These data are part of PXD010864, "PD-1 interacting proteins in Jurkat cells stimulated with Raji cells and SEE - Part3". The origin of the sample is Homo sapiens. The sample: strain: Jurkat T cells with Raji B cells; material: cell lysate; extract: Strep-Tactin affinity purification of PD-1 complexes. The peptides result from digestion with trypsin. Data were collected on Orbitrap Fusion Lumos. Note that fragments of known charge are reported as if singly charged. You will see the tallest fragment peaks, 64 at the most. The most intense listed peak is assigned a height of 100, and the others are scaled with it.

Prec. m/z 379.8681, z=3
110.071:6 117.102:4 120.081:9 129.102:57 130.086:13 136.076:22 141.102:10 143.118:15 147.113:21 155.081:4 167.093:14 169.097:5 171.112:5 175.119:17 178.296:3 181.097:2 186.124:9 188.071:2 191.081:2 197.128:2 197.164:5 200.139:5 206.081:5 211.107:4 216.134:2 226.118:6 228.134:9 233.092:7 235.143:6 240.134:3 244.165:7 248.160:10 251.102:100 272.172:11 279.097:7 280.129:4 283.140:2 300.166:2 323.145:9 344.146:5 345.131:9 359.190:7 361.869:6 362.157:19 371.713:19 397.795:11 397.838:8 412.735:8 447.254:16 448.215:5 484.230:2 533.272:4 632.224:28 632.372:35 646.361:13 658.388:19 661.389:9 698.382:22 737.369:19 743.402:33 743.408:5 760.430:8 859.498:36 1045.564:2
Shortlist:
1. DYVQK[Carbamidomethyl]AQTK, probability 0.90
Chemical formula: C49H80N14O17 | Calculated mass: 1136.5826 Da | Precursor error: -0.1 ppm | Intensity explained: 51% | Bond coverage: 6 of 8 | Measured neutral mass: 1136.582 Da
Peak identities:
129.102,y1-H2O
130.086,y1-NH3
136.076,imm. Y
147.113,y1
200.139,internal VQ-CO
228.134,internal VQ
248.160,y2
251.102,a2
279.097,b2
359.190,y3-NH3
371.713,y6-H2O²⁺
447.254,y4
632.372,y5
743.402,y6-NH3
760.430,y6
859.498,y7